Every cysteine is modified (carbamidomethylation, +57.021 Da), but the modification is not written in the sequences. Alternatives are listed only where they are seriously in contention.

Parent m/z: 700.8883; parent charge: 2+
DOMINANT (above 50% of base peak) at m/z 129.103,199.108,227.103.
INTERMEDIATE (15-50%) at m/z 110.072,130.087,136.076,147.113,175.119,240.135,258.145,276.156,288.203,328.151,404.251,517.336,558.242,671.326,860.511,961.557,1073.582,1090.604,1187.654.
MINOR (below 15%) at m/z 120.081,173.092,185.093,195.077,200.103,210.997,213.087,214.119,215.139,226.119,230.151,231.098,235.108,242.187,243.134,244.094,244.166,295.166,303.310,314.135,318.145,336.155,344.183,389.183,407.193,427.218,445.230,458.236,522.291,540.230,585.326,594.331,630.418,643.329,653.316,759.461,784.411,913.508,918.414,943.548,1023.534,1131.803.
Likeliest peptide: GGVPETTELLKEK, firm, 99%
Modified residues: none
Formula: C61H105N15O22
Precursor error: +4.4 ppm
Explained intensity: 51%
Cleavages seen: 10 of 12
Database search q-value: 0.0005
From protein: Aldehyde dehydrogenase, dimeric NADP-preferring (Aldh3a1, P47739)
Measured neutral mass: 1399.762 Da
Ion assignments: y1 = 147.113; y2 = 276.156; y3 = 404.251; y4 = 517.336; y5 = 630.418; y6 = 759.461; y7 = 860.511; y8 = 961.557; y9 = 1090.604; y10 = 1187.654; y10++ = 594.331; b3 = 214.119; y1-H2O = 129.103; y1-NH3 = 130.087; y2-H2O = 258.145; y8-H2O = 943.548; y9-NH3 = 1073.582; y10-H2O++ = 585.326; internal-PET = 328.151; internal-TEL = 344.183; internal-VPET = 427.218; internal-TTEL = 445.230; internal-PETTE = 558.242; internal-PETTEL = 671.326

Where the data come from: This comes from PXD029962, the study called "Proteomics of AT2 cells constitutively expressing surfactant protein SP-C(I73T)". The analysed material came from Mus musculus. Sample details: strain: C57BL/6J; material: isolated lung alveolar type 2 cells; genotype: Sftpc I73T knock-in with Emc3 deletion in AT2 cells (I73T/CreERT;Emc3 flox/flox). Peptides were generated by digestion with trypsin. The instrument in this experiment was Q Exactive HF; ions were fragmented by HCD.